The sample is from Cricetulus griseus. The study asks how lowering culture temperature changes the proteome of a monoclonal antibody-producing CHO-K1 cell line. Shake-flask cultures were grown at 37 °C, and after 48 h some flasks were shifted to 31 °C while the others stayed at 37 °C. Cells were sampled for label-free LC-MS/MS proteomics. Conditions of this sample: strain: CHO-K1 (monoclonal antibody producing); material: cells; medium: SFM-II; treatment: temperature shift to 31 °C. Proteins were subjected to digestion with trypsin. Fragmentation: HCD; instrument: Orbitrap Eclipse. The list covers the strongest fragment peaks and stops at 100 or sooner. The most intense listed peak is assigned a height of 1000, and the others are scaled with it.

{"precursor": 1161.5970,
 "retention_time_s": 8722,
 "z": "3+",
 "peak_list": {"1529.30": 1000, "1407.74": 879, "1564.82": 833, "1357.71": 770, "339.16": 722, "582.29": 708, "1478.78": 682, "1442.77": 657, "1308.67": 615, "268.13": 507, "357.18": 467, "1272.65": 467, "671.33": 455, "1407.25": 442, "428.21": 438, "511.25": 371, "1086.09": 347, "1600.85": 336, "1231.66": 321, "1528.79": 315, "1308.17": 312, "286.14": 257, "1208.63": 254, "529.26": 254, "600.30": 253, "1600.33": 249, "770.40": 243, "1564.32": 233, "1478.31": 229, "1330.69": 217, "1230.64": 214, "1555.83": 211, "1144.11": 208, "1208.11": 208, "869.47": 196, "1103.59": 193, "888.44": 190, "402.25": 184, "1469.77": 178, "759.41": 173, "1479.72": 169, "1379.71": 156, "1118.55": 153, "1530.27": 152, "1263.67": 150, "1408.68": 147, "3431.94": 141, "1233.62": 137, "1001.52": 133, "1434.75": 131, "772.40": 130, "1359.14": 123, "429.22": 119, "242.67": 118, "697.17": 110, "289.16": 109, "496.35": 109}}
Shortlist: {"[Acetyl]-AATAATAAVVAEEDTELRDLLVQTLENSGVLNR": "good"}
Modifications: acetylation on the N-terminus
Error: -6.0 ppm
Protein match: Centrosomal protein 43 (Cep43, A0A9J7K3Q0)
Taxon: Cricetulus griseus
Measured neutral mass: 3481.769 Da
Ion assignments:
b4-H2O: 339.16
b7-H2O: 582.29
y13: 1442.77
b3-H2O: 268.13
b4: 357.18
b8: 671.33
b5: 428.21
b6-H2O: 511.25
y11 isotope: 1231.66
b3: 286.14
b6: 529.26
b7: 600.30
b9: 770.40
y11: 1230.64
b10: 869.47
y8: 888.44
y3: 402.25
y7: 759.41
b22-NH3 2+: 1118.55
y9: 1001.52
y2: 289.16